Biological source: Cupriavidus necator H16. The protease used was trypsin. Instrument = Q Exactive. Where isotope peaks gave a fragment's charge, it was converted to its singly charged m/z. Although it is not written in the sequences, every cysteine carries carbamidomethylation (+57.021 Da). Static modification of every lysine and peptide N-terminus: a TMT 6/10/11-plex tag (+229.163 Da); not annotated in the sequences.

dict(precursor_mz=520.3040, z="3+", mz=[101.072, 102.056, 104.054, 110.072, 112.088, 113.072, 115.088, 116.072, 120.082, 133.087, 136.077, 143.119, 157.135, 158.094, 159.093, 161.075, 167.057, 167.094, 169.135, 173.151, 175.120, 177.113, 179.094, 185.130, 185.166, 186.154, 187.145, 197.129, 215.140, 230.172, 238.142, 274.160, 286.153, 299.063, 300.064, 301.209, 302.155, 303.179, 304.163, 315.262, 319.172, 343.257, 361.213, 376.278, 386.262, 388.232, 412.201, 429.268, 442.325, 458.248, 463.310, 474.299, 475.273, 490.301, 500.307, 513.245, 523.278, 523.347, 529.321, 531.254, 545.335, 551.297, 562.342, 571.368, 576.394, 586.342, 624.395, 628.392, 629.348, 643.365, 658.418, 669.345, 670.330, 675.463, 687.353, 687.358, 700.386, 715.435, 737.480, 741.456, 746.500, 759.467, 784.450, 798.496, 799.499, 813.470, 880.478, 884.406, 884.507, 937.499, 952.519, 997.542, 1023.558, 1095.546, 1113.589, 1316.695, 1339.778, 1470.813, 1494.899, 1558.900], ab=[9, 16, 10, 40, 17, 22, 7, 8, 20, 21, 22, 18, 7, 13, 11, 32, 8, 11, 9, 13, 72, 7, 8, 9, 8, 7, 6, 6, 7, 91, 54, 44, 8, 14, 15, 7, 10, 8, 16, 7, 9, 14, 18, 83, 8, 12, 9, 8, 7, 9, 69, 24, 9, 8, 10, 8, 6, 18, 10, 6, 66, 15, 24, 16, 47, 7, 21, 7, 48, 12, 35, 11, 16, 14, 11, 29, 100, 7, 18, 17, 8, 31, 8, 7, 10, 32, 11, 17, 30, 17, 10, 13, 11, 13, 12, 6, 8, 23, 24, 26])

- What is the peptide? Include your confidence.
  MIAITLPDGSRR - 99%

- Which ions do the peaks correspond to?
  104.05 (imm(M)), 112.09 (imm(R-NH3)), 158.09 (y1-NH3), 175.12 (y1), 230.17 (whole tag), 238.14 (y4 2+), 361.21 (b1), 458.25 (y4-NH3), 474.30 (b2), 475.27 (y4), 513.25 (internal PDGSR), 545.34 (b3), 658.42 (b4), 669.35 (y6-H2O), 670.33 (y6-NH3), 687.35 (y6), 741.46 (b5-H2O), 759.47 (b5), 997.54 (y9-NH3), 1558.90 (prec)

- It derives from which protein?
  Threonine--tRNA ligase (thrS, Q0KBZ3), residues 1 to 12.

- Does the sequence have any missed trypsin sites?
  1, C-terminal to R11.

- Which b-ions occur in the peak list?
  b1, b2, b3, b4 and b5.